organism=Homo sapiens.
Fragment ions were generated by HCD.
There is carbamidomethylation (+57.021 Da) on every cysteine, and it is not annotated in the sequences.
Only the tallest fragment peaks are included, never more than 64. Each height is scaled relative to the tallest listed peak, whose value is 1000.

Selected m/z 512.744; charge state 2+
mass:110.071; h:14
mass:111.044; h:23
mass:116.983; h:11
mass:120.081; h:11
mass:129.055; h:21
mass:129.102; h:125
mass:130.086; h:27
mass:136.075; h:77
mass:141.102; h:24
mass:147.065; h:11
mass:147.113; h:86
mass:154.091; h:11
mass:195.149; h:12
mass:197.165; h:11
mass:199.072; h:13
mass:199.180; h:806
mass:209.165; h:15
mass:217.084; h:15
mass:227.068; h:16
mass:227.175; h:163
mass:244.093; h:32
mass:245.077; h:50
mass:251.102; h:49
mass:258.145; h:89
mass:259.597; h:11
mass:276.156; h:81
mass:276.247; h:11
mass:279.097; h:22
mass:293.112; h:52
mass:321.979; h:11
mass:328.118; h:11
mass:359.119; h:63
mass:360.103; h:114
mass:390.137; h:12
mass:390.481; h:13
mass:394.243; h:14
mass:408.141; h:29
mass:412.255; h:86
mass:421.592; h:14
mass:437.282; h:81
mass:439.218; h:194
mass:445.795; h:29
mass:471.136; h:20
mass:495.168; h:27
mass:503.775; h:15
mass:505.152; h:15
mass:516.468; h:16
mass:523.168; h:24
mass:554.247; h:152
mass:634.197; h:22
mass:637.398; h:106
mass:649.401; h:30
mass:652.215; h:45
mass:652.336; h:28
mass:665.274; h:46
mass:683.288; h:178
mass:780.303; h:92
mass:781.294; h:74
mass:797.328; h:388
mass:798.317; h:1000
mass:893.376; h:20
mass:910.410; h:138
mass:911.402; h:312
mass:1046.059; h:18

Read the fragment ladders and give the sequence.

A neutral mass of 1023.473 Da follows from the precursor at m/z 512.744 with charge 2+.

y ions: C-terminus first, starting mass water plus a proton (19.018):
y1 147.113: +128.095 = K
y2 276.156: +129.043 = E
y3 439.218: +163.062 = Y
y4 554.247: +115.029 = D
y5 683.288: +129.041 = E
y6 798.317: +115.029 = D
y7 911.402: +113.085 = L/I
Going from the last y ion to the whole peptide (MH+): 113.08 = L/I

Calculated mass 1023.476 Da; matched peptide LLDEDYEK. The ladders do not distinguish L from I.

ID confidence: 99%
Fragment annotation: {"y1": 147.113, "y2": 276.156, "y3": 439.218, "y4": 554.247, "y5": 683.288, "y6": 798.317, "y7": 911.402, "b2": 227.175, "y1-H2O": 129.102, "y1-NH3": 130.086, "y2-H2O": 258.145, "y5-H2O": 665.274, "y6-H2O": 780.303, "y6-NH3": 781.294, "b2-H2O": 209.165, "a2": 199.180, "int(DE-CO)": 217.084, "int(DE-H2O)": 227.068, "int(DE)": 245.077, "int(DY-CO)": 251.102, "int(DY)": 279.097, "int(YE)": 293.112, "int(DED)": 360.103, "int(EDY)": 408.141, "int(DEDY)": 523.168, "imm Y": 136.075}